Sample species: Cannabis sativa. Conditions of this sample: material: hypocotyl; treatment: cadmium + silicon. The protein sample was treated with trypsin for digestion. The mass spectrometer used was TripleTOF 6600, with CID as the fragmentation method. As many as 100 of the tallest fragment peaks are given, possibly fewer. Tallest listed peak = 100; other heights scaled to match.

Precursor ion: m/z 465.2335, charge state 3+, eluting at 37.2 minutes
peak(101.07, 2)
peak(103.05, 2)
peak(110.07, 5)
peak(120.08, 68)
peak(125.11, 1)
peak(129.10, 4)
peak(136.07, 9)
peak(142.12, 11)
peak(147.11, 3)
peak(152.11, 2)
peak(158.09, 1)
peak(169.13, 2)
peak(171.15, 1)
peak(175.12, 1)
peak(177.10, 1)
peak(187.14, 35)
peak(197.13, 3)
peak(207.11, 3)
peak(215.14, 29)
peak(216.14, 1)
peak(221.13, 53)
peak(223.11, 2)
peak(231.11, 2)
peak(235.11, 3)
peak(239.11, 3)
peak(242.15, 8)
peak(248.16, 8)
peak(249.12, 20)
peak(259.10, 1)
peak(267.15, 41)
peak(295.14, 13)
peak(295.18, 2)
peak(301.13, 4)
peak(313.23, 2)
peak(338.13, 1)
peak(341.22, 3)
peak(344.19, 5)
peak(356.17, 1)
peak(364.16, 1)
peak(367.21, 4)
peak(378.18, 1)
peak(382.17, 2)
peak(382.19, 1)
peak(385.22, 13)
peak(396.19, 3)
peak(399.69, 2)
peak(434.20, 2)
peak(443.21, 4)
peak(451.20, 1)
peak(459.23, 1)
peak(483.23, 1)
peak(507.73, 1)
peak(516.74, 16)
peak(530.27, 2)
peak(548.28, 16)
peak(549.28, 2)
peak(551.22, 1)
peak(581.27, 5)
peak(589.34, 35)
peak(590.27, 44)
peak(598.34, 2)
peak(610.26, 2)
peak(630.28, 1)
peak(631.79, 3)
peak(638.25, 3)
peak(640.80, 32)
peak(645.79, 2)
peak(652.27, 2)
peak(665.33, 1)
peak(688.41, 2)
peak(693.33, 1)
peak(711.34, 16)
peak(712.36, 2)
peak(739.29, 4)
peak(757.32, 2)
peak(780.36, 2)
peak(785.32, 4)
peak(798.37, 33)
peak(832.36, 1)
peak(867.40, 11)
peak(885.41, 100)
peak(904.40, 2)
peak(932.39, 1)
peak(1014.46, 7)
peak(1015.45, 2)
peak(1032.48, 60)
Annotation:
110.07,immonium H
120.08,immonium F
129.10,y(1)-H2O+
136.07,immonium Y
147.11,y(1)+
187.14,a(2)+
197.13,b(2)-H2O+
207.11,internal FS-CO
215.14,b(2)+
221.13,internal TF-CO
231.11,internal TF-H2O
235.11,internal FS
239.11,internal HT
248.16,y(2)+
249.12,internal TF
267.15,internal FF-CO
295.14,internal FF
301.13,internal YH
344.19,b(3)-H2O+
356.17,y(5)++
367.21,y(3)-H2O+
385.22,y(3)+
399.69,y(6)++
434.20,y(7)-H2O++
443.21,y(7)++
459.23,p-H2O+++
507.73,y(8)-H2O++
516.74,y(8)++
530.27,y(4)-H2O+
548.28,y(4)+
551.22,internal SYYH
581.27,y(9)-H2O++
590.27,y(9)++
631.79,y(10)-H2O++
640.80,y(10)++
665.33,b(6)-H2O+
693.33,y(5)-H2O+
711.34,y(5)+
780.36,y(6)-H2O+
798.37,y(6)+
867.40,y(7)-H2O+
885.41,y(7)+
1014.46,y(8)-H2O+
1015.45,y(8)-NH3+
1032.48,y(8)+
ID: ITFFSSYYHTK
Match probability: 99%
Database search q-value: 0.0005
Measured neutral mass: 1392.679 Da
Residues whose order the peaks leave open: none